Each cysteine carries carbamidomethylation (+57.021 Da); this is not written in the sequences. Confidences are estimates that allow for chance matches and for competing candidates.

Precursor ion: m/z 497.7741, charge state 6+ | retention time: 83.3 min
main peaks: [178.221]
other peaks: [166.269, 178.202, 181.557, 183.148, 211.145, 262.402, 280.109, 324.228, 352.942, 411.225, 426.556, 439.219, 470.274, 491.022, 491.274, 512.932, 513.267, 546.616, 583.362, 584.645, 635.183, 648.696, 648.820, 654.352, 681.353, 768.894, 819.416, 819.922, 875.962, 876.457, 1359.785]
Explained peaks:
768.894 y14²⁺
512.932 y14³⁺
819.416 y15²⁺
546.616 y15³⁺
875.962 y16²⁺
654.352 y18³⁺
439.219 b4
681.353 b5
470.274 y4-H2O
411.225 a4
324.228 int LPL
513.267 y14³⁺ 13C
819.922 y15²⁺ 13C
876.457 y16²⁺ 13C
Possible sequences:
- [Gln->pyro-Glu]-QDLVK[GG]AGVLPLLTGAITHHGHHTDVVR | 60%
Neutral mass: 2980.601 Da

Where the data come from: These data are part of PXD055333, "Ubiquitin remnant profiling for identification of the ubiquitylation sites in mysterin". The sample was sourced from Homo sapiens. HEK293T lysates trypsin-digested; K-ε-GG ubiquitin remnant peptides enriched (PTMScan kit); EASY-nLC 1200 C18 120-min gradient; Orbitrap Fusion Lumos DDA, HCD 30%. Sample conditions: strain: HEK293T; material: cells; genotype: mysterin wild type overexpression; extract: K-ε-GG ubiquitin remnant peptide enrichment. The proteins had been digested by trypsin. Spectra were recorded on Orbitrap Fusion Lumos using HCD fragmentation.